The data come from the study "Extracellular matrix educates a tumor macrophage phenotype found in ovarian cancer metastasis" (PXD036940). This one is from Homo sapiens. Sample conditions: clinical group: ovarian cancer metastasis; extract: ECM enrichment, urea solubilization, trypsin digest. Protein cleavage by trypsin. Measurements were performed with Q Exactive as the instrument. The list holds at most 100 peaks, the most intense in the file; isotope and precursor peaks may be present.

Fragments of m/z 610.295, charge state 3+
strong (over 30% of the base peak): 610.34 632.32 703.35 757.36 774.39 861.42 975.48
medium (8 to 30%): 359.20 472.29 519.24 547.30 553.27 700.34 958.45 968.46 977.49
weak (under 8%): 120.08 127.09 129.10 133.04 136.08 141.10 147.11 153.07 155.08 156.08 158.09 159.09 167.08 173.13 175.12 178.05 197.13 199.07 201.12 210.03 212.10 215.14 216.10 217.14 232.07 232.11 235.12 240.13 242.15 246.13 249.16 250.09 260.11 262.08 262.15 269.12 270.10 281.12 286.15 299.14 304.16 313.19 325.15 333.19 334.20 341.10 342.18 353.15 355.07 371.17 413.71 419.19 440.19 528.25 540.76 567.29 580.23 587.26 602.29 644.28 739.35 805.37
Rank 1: ISSHGAFGPNSAAC[Carbamidomethyl]LPSR [99%]
Mods: carbamidomethylation on C14
Elemental formula: C77H121N25O25S
Share of listed intensity explained: 70%
Cleavages seen: 12 of 17
Neutral mass: 1827.863 Da
Termini: one end was not made by the enzyme
Order taken from the database: I1-S2, S3-A6, P9-N10
Fragment ions:
- 175.12: y(1)
- 262.15: y(2)
- 359.20: y(3)
- 472.29: y(4)
- 632.32: y(5)
- 703.35: y(6)
- 774.39: y(7)
- 861.42: y(8)
- 201.12: b(2)
- 553.27: b(6)
- 700.34: b(7)
- 757.36: b(8)
- 968.46: b(10)
- 528.25: b(11)^2
- 158.09: y(1)-17
- 342.18: y(3)-17
- 958.45: y(9)-17
- 739.35: b(8)-18
- 519.24: b(11)-18^2
- 173.13: a(2)
- 127.09: int. GP-28
- 155.08: int. GP
- 212.10: int. PN
- 232.07: int. AC[Carbamidomethyl]
- 269.12: int. GPN
- 281.12: int. PNS-18
- 299.14: int. PNS
- 353.15: int. SHGA
- 120.08: imm. F
- 133.04: imm. C(cam)